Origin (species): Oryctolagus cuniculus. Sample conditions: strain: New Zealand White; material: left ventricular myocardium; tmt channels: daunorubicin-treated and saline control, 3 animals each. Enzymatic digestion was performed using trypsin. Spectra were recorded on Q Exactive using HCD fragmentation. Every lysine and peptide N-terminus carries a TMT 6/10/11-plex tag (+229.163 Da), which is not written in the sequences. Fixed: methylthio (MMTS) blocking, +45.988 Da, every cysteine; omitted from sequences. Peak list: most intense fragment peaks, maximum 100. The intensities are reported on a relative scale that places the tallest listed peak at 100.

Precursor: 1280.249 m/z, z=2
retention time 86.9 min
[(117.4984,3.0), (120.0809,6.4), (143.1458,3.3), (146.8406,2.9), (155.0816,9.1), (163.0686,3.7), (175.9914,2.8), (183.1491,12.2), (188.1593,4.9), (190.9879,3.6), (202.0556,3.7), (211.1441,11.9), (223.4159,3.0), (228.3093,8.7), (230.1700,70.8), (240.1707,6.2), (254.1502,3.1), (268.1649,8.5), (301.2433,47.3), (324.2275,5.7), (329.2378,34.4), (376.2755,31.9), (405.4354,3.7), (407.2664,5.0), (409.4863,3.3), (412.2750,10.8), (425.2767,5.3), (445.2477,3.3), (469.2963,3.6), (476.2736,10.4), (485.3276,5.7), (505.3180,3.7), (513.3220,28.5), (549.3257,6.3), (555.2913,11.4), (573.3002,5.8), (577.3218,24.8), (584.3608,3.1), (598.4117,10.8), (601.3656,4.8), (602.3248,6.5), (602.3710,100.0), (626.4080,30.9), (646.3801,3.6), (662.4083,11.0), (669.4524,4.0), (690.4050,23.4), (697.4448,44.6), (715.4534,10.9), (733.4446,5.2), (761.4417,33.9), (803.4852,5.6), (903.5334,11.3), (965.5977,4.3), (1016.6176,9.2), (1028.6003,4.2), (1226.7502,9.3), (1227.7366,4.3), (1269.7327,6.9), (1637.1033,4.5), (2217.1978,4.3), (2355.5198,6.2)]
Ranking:
1) VM(ox)TIAPGLFGTPLLTSLPEK, 0.99
Mods: oxidation on M2 | Chemical formula: C113[13C]8H201N23[15N]2O32S | Theoretical neutral mass: 2558.4799 Da | Intensity explained: 82% | Bond coverage: 13 of 19 | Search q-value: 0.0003 | Source protein: 3-hydroxyacyl-CoA dehydrogenase type-2 (HSD17B10, G1TES6) | Protein positions: 292-311 | Order taken from the database: P6-L8, F9-T11, P12-L13, T15-S16
Interpreted peaks:
120.0809	imm(F)
155.0816	int. PG
183.1491	int. PL-CO
211.1441	int. PL
230.1700	tag ion
268.1649	int. PGL
301.2433	a1
324.2275	int. PLL
329.2378	b1
376.2755	y1
412.2750	b2-CH4SO
425.2767	int. TPLL
476.2736	b2
505.3180	y2
513.3220	b3-CH4SO
549.3257	a3
573.3002	int. PGLFGT
577.3218	b3
584.3608	y3-H2O
602.3710	y3
626.4080	b4-CH4SO
662.4083	a4
690.4050	b4
697.4448	y4-H2O
715.4534	y4
733.4446	a5
761.4417	b5
903.5334	y6
1016.6176	y7
1028.6003	b8
1226.7502	y9
1269.7327	b11-CH4SO